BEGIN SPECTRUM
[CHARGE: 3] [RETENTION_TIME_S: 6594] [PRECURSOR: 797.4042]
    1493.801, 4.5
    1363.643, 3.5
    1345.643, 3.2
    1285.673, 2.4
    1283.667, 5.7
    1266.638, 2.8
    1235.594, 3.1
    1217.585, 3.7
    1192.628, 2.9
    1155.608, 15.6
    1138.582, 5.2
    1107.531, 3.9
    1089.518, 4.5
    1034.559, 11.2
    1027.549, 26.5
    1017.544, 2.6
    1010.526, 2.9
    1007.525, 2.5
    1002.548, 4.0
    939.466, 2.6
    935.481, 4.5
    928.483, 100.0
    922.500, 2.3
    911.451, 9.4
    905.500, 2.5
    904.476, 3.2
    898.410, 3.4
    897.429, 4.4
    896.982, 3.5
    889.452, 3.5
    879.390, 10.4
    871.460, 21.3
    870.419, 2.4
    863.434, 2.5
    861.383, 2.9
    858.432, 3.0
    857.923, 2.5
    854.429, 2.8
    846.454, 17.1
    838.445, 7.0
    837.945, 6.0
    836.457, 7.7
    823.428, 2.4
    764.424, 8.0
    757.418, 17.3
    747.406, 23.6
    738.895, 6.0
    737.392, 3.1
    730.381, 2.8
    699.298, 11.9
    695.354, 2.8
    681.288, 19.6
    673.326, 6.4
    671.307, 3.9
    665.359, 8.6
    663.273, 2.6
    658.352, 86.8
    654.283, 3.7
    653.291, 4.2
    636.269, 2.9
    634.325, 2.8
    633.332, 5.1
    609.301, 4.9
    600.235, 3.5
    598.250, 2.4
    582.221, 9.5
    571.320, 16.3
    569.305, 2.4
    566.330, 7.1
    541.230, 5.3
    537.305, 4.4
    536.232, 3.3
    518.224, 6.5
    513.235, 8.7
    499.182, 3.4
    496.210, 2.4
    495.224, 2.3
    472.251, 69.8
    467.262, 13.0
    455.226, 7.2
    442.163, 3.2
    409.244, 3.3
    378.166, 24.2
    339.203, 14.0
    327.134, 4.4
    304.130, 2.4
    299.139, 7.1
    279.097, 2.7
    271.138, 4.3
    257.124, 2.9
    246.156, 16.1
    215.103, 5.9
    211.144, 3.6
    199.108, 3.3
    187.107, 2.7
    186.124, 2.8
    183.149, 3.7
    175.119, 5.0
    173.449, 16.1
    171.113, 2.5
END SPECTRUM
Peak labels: {"171.113": "internal-TP-CO", "175.119": "y1", "183.149": "internal-PL-CO", "187.107": "a2", "199.108": "internal-TP", "211.144": "internal-PL", "215.103": "b2", "246.156": "y2", "257.124": "internal-QQ", "271.138": "internal-VGN", "279.097": "internal-DY", "299.139": "internal-YY-CO", "327.134": "internal-YY", "339.203": "internal-PLQ", "378.166": "b3", "409.244": "internal-PTPL", "442.163": "internal-DYY", "455.226": "y4-NH3", "467.262": "internal-PLQQ", "472.251": "y4", "499.182": "internal-DYYG", "513.235": "a4", "537.305": "internal-PTPLQ", "541.230": "b4", "566.330": "internal-PLQQV", "569.305": "y11-H2O 2+", "571.320": "y5", "598.250": "b5", "633.332": "y12-H2O 2+", "658.352": "y6", "665.359": "internal-PTPLQQ", "671.307": "a6", "681.288": "b6-H2O", "699.298": "b6", "738.895": "y14-NH3 2+", "747.406": "y14 2+", "757.418": "y7", "837.945": "y16-NH3 2+", "838.445": "y16-NH3 2+ isotope", "846.454": "y16 2+", "854.429": "y8-NH3", "871.460": "y8", "879.390": "b8-H2O", "896.982": "y17 2+", "911.451": "y9-NH3", "928.483": "y9", "1010.526": "y10-NH3", "1027.549": "y10", "1089.518": "b10-H2O", "1107.531": "b10", "1138.582": "y11-NH3", "1155.608": "y11", "1217.585": "b11-H2O", "1235.594": "b11", "1266.638": "y12-NH3", "1283.667": "y12", "1345.643": "b12-H2O", "1363.643": "b12", "1493.801": "y14"}
Rank 1: VDYYGTPTPLQQVGNVSVPEAR (secure)
Modified residues: none | Chemical formula: C106H164N28O35 | Precursor error: -0.3 ppm | Bond coverage: 17 of 21 | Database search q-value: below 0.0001

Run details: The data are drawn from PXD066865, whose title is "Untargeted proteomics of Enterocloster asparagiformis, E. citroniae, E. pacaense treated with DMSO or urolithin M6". Study of urolithin metabolism by gut Enterocloster species. Cultures of E. asparagiformis, E. citroniae and E. pacaense were treated with urolithin M6 or DMSO vehicle, and untargeted proteomics was used to find proteins induced by the urolithin, leading to a 10-hydroxy urolithin dehydroxylase operon (uxd). Experimental condition: material: cell lysate; treatment: vehicle (DMSO); time: 4 h. Protein digestion was performed with trypsin. Data acquired on Orbitrap Fusion.